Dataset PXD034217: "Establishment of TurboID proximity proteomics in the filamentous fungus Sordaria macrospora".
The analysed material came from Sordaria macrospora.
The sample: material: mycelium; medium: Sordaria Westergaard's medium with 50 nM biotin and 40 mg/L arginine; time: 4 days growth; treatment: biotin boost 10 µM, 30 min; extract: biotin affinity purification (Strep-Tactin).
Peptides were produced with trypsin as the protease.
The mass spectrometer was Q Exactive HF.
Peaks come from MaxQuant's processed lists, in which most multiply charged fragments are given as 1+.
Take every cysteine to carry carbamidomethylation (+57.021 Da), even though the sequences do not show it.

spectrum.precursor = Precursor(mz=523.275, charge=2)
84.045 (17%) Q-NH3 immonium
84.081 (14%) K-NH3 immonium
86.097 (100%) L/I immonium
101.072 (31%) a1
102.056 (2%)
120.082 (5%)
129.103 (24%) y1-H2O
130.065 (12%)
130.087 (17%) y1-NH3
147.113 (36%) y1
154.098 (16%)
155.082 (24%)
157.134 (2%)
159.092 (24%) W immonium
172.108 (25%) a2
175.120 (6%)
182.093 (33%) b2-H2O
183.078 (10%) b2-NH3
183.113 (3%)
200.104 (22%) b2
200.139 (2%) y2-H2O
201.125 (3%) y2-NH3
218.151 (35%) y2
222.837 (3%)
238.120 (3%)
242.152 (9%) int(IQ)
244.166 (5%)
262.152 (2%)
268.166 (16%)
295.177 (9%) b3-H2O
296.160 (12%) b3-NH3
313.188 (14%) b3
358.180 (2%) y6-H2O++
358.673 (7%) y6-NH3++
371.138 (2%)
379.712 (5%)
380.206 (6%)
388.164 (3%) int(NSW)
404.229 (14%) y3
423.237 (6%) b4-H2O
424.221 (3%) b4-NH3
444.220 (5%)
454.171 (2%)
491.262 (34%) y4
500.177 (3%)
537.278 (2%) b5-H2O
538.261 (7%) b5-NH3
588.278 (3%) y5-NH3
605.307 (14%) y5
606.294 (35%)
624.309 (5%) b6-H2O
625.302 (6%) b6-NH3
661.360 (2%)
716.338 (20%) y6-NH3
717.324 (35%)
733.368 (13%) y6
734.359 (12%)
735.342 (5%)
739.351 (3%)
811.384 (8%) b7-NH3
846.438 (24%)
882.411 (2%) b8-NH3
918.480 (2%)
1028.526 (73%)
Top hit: QAIQNSWAK
Reliability: 99%
Other contenders: none found
PTMs: none
Formula: C46H72N14O14
Bonds covered: 7 of 8
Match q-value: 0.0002
Measured neutral mass: 1044.535 Da
Order not fixed by the main ion series: Q1-A2